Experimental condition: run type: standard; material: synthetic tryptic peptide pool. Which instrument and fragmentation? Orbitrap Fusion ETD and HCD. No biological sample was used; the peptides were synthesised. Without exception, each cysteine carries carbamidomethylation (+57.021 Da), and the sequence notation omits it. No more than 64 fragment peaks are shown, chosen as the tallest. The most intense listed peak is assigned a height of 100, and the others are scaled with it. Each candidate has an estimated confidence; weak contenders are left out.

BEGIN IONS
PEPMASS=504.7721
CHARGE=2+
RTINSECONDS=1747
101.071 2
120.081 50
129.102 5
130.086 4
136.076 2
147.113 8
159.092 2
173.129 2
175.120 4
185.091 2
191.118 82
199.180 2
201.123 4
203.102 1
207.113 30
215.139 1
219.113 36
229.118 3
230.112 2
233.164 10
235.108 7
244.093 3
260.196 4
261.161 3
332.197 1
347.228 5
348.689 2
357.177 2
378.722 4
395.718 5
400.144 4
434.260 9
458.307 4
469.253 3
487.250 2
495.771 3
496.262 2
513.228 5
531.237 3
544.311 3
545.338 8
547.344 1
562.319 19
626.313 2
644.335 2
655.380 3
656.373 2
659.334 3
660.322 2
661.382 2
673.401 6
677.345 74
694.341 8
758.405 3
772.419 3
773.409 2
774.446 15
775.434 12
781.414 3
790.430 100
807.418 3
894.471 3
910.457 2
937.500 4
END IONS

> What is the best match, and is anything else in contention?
{"AFIDQSSLK": 0.99}

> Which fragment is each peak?
790.430	y7+
191.118	a2+
677.345	y6+
120.081	F immonium
219.113	b2+
562.319	y5+
233.164	FI-CO internal
434.260	y4+
147.113	y1+
347.228	y3+
129.102	y1-H2O+
395.718	y7++
260.196	y2+
937.500	y8+
130.086	y1-NH3+
201.123	SL internal
495.771	precursor-H2O++
544.311	y5-H2O+
772.419	y7-H2O+
469.253	y8++
229.118	ID internal
244.093	DQ internal
261.161	FI internal
659.334	y6-H2O+
660.322	y6-NH3+
773.409	y7-NH3+
496.262	precursor-NH3++
173.129	SL-CO internal
101.071	Q immonium
357.177	IDQ internal
332.197	b3+